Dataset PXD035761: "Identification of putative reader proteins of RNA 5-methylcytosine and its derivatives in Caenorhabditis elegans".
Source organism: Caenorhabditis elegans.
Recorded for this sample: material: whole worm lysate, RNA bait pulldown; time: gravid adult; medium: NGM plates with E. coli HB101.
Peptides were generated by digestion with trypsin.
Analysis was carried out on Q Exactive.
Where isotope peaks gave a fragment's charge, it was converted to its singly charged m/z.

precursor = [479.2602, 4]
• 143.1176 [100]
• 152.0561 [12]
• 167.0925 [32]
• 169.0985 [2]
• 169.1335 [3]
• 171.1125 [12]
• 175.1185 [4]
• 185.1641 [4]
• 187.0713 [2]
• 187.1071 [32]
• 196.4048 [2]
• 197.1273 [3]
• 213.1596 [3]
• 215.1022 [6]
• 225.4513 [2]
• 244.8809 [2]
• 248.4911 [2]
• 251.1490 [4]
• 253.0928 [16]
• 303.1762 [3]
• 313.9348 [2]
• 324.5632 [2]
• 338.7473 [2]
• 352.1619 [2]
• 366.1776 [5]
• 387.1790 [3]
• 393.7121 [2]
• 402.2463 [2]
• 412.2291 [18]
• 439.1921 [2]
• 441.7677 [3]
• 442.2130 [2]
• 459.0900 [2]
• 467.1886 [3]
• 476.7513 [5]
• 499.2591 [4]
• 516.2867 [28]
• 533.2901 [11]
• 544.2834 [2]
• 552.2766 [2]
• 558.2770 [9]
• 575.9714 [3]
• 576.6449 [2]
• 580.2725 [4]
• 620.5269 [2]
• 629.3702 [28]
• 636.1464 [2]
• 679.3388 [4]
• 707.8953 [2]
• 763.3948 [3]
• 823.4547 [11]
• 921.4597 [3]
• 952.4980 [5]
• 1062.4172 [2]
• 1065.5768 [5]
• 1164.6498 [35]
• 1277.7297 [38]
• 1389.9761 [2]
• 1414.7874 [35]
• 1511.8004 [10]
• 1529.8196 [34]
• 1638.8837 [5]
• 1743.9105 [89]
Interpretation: GLDVDHLVIEH[+57.0215]INVQR, good, 90%
Chemical formula: C83H136N26O26; Calculated mass: 1913.0119 Da; Share of listed intensity explained: 81%; Residues whose order the peaks leave open: G1-L2, D3-V4
Annotation: a2 at 143.1176, b2 at 171.1125, y1 at 175.1185, LV-CO internal at 185.1641, DV-CO internal at 187.1071, LV internal at 213.1596, DV internal at 215.1022, HL internal at 251.1490, DH internal at 253.0928, y2 at 303.1762, VDH internal at 352.1619, DHL internal at 366.1776, y3 at 402.2463, y6++ at 412.2291, DVDH internal at 467.1886, y7++ at 476.7513, y4-NH3 at 499.2591, y4 at 516.2867, y8++ at 533.2901, y5 at 629.3702, y11++ at 707.8953, y6 at 823.4547, y7 at 952.4980, y8 at 1065.5768, y9 at 1164.6498, y10 at 1277.7297, y11 at 1414.7874, y12-H2O at 1511.8004, y12 at 1529.8196, y14 at 1743.9105